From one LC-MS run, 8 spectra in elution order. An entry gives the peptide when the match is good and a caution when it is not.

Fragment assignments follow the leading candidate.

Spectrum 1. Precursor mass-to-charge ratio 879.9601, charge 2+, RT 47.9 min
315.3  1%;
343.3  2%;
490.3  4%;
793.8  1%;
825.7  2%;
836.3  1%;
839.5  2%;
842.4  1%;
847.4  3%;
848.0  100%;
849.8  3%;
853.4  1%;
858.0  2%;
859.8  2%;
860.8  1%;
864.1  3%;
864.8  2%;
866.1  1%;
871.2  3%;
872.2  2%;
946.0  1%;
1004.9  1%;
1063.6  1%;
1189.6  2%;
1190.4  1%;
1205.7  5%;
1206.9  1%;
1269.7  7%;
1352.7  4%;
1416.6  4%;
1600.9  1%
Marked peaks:
m/z 315.3: a1
m/z 343.3: b1
m/z 490.3: b2
m/z 871.2: precursor-H2O 2+
m/z 1269.7: y10
m/z 1352.7: b9-NH3
m/z 1416.6: y11
Hits:
1. (tmt)-IFPYEM(ox)LMVTNR (prob. 35%)
2. (tmt)-IFPYEMLM(ox)VTNR (prob. 25%)
3. another sequence or form (prob. 40%)
The fragments leave the site open.

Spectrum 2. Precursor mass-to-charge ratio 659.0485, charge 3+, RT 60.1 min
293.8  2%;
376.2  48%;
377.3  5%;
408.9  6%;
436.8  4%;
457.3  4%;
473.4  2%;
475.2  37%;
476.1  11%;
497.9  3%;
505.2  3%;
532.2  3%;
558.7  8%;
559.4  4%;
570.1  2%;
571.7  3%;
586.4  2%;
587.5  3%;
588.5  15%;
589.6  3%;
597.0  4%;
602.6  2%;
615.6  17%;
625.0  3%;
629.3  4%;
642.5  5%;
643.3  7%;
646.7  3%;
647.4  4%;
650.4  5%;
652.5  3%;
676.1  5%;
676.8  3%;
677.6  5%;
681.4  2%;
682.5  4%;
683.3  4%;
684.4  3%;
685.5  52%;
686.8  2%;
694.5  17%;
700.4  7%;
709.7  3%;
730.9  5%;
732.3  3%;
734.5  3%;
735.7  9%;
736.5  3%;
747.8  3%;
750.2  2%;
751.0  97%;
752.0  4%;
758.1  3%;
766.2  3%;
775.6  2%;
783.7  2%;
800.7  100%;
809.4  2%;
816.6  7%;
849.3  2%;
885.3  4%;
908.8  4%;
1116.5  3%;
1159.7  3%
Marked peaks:
m/z 376.2: y1
m/z 377.3: y1 isotope
m/z 475.2: y2
m/z 476.1: y2 isotope
m/z 588.5: y3
m/z 589.6: y3 isotope
m/z 615.6: b9 2+
m/z 685.5: b11-H2O 2+
m/z 694.5: b11 2+
m/z 751.0: b12 2+
m/z 800.7: b13 2+
m/z 1116.5: b8
Hits:
1. (tmt)-VAQALC(cam)EDLSALVK(tmt) (prob. 90%)

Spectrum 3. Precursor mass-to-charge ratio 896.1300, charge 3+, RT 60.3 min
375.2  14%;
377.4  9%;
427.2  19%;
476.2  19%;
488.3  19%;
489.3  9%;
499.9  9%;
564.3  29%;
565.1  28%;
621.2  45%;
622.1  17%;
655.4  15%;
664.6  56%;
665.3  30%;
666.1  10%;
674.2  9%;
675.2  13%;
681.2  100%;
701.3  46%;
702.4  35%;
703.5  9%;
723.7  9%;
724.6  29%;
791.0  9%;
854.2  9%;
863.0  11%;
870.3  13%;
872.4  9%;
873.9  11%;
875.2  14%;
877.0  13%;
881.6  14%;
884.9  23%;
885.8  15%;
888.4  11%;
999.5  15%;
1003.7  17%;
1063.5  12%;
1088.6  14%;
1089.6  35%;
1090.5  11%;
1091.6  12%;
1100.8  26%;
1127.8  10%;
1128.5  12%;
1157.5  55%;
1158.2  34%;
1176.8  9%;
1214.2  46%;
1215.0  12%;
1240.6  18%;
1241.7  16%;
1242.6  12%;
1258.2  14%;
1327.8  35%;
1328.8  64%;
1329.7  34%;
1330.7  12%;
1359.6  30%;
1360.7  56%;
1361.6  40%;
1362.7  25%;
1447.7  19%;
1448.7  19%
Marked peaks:
m/z 375.2: y3
m/z 377.4: b1
m/z 476.2: b2
m/z 488.3: y4
m/z 664.6: b10 2+
m/z 674.2: y5
m/z 701.3: b4
m/z 791.0: b13-H2O 2+
m/z 1088.6: y9
m/z 1240.6: b9
m/z 1241.7: b9 isotope
m/z 1327.8: b10
m/z 1359.6: y12
Hits:
1. (tmt)-FVPQPAEELSPSSPMDAWILSR (prob. 90%)

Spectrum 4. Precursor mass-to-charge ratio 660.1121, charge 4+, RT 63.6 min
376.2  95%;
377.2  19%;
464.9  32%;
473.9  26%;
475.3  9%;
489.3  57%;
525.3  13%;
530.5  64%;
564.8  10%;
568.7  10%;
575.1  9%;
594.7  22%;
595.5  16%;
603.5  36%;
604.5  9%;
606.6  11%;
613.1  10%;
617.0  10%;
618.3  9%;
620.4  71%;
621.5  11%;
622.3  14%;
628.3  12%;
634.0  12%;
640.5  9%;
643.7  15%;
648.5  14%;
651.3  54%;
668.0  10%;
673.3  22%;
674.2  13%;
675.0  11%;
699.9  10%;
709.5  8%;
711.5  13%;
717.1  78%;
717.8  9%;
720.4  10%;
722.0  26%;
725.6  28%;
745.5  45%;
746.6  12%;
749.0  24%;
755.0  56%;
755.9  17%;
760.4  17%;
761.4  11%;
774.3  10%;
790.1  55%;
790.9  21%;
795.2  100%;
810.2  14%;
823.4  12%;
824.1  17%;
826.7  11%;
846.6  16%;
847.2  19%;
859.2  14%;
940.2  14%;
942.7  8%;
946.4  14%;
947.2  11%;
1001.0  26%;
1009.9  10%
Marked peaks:
m/z 376.2: y1
m/z 377.2: y1 isotope
m/z 489.3: y2
m/z 603.5: y10 2+
m/z 620.4: y3
m/z 621.5: y3 isotope
m/z 668.0: y11 2+
m/z 717.1: b11 2+
m/z 725.6: y12 2+
m/z 745.5: b12 2+
m/z 760.4: b6
m/z 761.4: b6 isotope
m/z 790.1: y13 2+
m/z 795.2: b13 2+
m/z 823.4: b14 2+
m/z 846.6: y14 2+
m/z 859.2: b15 2+
m/z 946.4: b7
Hits:
1. (tmt)-LSAASTWLEDEGVGATTVMLK(tmt) (prob. 99%)

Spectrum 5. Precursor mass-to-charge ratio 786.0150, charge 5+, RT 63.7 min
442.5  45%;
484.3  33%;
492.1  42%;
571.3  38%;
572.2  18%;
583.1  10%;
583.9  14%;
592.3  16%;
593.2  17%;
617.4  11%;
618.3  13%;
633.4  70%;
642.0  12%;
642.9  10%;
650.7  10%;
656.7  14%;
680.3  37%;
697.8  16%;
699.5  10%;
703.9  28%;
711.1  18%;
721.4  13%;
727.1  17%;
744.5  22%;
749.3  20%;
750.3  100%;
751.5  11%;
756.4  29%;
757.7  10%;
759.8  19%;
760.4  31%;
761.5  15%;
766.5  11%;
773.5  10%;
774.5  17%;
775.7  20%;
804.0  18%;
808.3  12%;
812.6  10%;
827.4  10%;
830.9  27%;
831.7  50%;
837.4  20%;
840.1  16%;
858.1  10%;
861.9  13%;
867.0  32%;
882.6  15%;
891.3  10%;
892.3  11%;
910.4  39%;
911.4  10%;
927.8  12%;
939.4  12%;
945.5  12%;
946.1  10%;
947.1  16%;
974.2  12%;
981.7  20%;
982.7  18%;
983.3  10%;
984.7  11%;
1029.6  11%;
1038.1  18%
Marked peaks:
m/z 484.3: y4
m/z 571.3: y5 or b4
m/z 699.5: y6
m/z 756.4: y7
m/z 827.4: y8
m/z 910.4: y19 2+
m/z 945.5: y20 2+
m/z 1029.6: y10
Hits:
1. (tmt)-AQAALQAVNSVQSGNLALAASAAAVDAGM(ox)AMAGQSPVLR (prob. 60%)
2. (tmt)-AQAALQAVNSVQSGNLALAASAAAVDAGMAM(ox)AGQSPVLR (prob. 25%)
The fragments leave the site open.

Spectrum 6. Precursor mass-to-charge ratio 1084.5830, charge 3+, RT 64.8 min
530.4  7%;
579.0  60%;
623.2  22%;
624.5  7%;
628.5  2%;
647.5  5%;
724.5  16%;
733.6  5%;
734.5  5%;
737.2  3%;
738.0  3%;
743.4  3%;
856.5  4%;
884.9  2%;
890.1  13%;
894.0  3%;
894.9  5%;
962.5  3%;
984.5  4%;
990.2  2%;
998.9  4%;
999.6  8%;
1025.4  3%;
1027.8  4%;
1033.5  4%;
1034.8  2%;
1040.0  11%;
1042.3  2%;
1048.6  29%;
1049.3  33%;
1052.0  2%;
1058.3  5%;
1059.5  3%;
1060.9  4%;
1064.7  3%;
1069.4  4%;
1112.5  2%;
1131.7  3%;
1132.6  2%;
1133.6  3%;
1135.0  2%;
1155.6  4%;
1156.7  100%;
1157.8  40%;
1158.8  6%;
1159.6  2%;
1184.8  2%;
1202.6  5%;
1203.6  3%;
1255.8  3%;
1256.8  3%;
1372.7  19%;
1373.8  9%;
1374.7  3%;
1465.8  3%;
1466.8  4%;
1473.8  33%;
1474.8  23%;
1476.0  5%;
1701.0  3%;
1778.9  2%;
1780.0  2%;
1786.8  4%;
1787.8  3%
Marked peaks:
m/z 530.4: y8 2+
m/z 579.0: y9 2+
m/z 628.5: y10 2+
m/z 647.5: y4
m/z 724.5: y12-H2O 2+
m/z 733.6: y12 2+
m/z 734.5: y5
m/z 743.4: b5
m/z 856.5: b6
m/z 890.1: y15 2+
m/z 894.0: b15 2+
m/z 962.5: y7
m/z 984.5: b7
m/z 1040.0: b18-H2O 2+ or b18-NH3 2+
m/z 1048.6: b18 2+
m/z 1156.7: y9
m/z 1157.8: y9 isotope
m/z 1202.6: b9
m/z 1203.6: b9 isotope
m/z 1255.8: y10
m/z 1256.8: y10 isotope
m/z 1372.7: b11
m/z 1373.8: b11 isotope
m/z 1465.8: y12
m/z 1473.8: b12
m/z 1474.8: b12 isotope
m/z 1778.9: y15
m/z 1780.0: y15 isotope
m/z 1786.8: b15
m/z 1787.8: b15 isotope
Hits:
1. (tmt)-EAEALLQSMGLTPESPIVPPPMSPSSK(tmt) (prob. 99%)

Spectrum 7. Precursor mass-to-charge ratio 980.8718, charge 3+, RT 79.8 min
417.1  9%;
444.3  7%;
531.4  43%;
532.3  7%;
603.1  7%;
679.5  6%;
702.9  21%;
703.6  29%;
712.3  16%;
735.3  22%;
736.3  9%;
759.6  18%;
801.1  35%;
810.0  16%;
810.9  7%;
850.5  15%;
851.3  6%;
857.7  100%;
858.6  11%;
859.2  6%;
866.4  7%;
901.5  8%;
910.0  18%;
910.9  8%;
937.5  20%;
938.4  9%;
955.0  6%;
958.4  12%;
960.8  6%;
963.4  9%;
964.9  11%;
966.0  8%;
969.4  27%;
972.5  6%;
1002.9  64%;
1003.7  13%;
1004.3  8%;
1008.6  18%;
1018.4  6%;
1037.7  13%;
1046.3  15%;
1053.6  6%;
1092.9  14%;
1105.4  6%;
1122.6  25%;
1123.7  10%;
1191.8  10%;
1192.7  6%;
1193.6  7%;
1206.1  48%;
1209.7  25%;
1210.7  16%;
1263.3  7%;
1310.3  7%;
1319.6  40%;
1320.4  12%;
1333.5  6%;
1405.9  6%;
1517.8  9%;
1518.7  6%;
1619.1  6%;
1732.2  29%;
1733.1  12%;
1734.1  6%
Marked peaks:
m/z 444.3: b2
m/z 531.4: y4
m/z 532.3: y4 isotope
m/z 712.3: y13 2+
m/z 759.6: b13 2+
m/z 801.1: b14-H2O 2+
m/z 810.0: b14 2+
m/z 850.5: y7
m/z 851.3: y7 isotope
m/z 857.7: b15-H2O 2+
m/z 910.0: b16 2+
m/z 937.5: y8
m/z 938.4: y8 isotope
m/z 958.4: b17-H2O 2+
m/z 1002.9: b18 2+
m/z 1008.6: y9
m/z 1046.3: b19 2+
m/z 1092.9: b9
m/z 1122.6: y10
m/z 1123.7: y10 isotope
m/z 1206.1: b22 2+
m/z 1209.7: y11
m/z 1210.7: y11 isotope
m/z 1310.3: b24-H2O 2+
m/z 1319.6: b24 2+
m/z 1619.1: b14
m/z 1732.2: b15
m/z 1733.1: b15 isotope
Hits:
1. (tmt)-TLGPNPGLILQALTLSNASDGFNLER (prob. 99%)

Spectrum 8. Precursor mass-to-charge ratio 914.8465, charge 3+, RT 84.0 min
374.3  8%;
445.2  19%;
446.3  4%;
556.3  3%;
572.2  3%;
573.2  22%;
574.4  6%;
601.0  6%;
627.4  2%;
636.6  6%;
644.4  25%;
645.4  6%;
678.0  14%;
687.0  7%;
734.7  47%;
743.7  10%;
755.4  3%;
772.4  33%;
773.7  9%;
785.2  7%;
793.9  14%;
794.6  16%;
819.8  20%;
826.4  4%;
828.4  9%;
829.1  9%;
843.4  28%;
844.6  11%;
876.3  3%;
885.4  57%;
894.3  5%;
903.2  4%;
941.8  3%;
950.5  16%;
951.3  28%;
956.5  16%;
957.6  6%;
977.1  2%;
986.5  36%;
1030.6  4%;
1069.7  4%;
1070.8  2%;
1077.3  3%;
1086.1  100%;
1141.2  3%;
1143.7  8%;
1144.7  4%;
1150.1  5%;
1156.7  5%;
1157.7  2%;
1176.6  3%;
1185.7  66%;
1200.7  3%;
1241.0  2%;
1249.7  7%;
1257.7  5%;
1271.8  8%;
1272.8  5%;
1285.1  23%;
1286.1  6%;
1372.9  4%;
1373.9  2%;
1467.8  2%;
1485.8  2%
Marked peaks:
m/z 374.3: y3
m/z 445.2: y4
m/z 446.3: y4 isotope
m/z 556.3: y5-NH3
m/z 573.2: y5
m/z 574.4: y5 isotope
m/z 627.4: y6-NH3
m/z 644.4: y6
m/z 678.0: b12-H2O 2+
m/z 687.0: b12 2+
m/z 734.7: b13-H2O 2+
m/z 743.7: b13 2+
m/z 755.4: y7-NH3
m/z 772.4: y7 or b6
m/z 793.9: b14 2+
m/z 826.4: y8-NH3
m/z 828.4: b15-H2O 2+
m/z 843.4: y8
m/z 844.6: y8 isotope
m/z 885.4: b16-H2O 2+
m/z 950.5: b17 2+
m/z 956.5: y9
m/z 957.6: y9 isotope
m/z 986.5: y19 2+ or b18 2+
m/z 1030.6: b8
m/z 1069.7: y10
m/z 1070.8: y10 isotope
m/z 1143.7: b9
m/z 1144.7: b9 isotope
m/z 1156.7: y11
m/z 1157.7: y11 isotope
m/z 1200.7: b10
m/z 1257.7: y12
m/z 1271.8: b11
m/z 1272.8: b11 isotope
m/z 1285.1: b24 2+
m/z 1372.9: b12
m/z 1373.9: b12 isotope
m/z 1467.8: b13-H2O
m/z 1485.8: b13
Hits:
1. (tmt)-AGTLTVEELGATLTSLLAQAQAQAR (prob. 99%)

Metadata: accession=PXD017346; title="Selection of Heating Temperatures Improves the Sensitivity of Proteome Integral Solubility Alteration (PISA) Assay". Organism of origin: Homo sapiens. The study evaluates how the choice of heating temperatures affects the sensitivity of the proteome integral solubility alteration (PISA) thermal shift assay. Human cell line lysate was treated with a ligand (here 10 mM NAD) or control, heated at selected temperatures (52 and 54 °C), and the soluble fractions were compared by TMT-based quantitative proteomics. Lysates reduced (TCEP), alkylated (iodoacetamide), SP3 on-bead Lys-C/trypsin digestion, TMT labelling, pooling, high-pH reversed-phase fractionation into 24 fractions; LC-MS/MS with FAIMS on Orbitrap Fusion. Experimental condition: material: cell line lysate. Protein cleavage by trypsin. These are CID spectra acquired on Orbitrap Fusion. MS2 resolution: low (0.5 m/z tolerance).